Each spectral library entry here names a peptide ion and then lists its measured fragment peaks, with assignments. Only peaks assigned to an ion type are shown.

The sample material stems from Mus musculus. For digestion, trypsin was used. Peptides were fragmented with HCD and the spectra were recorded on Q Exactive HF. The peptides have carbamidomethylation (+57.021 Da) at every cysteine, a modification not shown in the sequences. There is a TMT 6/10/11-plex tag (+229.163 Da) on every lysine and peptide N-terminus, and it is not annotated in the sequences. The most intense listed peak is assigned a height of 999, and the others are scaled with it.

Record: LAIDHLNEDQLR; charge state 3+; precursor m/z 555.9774
(101.071 57) (immonium Q)
(102.055 34) (immonium E)
(110.072 999) (immonium H)
(158.092 67) (y1-NH3)
(175.119 218) (y1)
(225.098 33) (int DH-CO)
(230.170 370) (whole tag)
(244.093 77) (int NE)
(253.093 38) (int DH)
(271.176 28) (y2-NH3)
(288.203 46) (y2)
(315.259 42) (a1)
(343.254 136) (b1)
(381.228 38) (b5-H2O++)
(390.234 119) (b5++)
(414.291 232) (b2)
(416.262 177) (y3)
(499.381 29) (a3)
(527.376 123) (b3)
(531.289 70) (y4)
(642.402 875) (b4)
(660.331 70) (y5)
(751.467 33) (a5)
(757.347 70) (y6-NH3)
(774.374 258) (y6)
(779.462 53) (b5)
(887.458 150) (y7)
Probability correct: 99%